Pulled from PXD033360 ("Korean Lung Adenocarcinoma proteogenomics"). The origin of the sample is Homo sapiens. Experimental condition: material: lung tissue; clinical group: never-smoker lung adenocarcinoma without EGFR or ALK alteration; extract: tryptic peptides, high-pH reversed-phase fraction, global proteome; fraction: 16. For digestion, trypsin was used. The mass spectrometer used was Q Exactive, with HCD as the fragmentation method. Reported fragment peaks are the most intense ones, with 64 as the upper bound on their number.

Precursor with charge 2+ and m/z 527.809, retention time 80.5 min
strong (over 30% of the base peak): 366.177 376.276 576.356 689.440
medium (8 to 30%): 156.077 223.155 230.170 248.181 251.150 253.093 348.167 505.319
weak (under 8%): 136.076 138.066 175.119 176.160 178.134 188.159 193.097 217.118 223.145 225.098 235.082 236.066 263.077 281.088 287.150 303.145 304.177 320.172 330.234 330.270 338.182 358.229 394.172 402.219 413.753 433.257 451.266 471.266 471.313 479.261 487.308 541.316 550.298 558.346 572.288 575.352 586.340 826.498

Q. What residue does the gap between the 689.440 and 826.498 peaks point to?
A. The difference is 137.058, which corresponds to histidine (H), residue mass 137.059.

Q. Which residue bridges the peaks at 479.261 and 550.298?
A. The gap amounts to 71.037; the matching residue is alanine (A) at residue mass 71.037.

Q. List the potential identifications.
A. LDHLAEK(+229.16)
Probability: 0.99

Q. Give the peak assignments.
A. 376.28 = y1; 505.32 = y2; 576.36 = y3; 689.44 = y4; 826.50 = y5; 413.75 = y5++; 471.27 = y6++; 366.18 = b3; 479.26 = b4; 550.30 = b5; 487.31 = y2-H2O; 558.35 = y3-H2O; 348.17 = b3-H2O; 338.18 = a3; 451.27 = a4; 223.16 = internal HL-CO; 225.10 = internal DH-CO; 251.15 = internal HL; 253.09 = internal DH; 230.17 = intact tag

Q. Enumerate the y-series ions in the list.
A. y1, y2, y3, y4, y5 and y6.

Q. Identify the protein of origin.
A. Alpha-actinin-1 (ACTN1, P12814), residues 392 to 398 (not unique: other genes encoding it, 1).

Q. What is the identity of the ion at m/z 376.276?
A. For m/z 376.276, the assignment is y1: the last residue (K), charge 1+.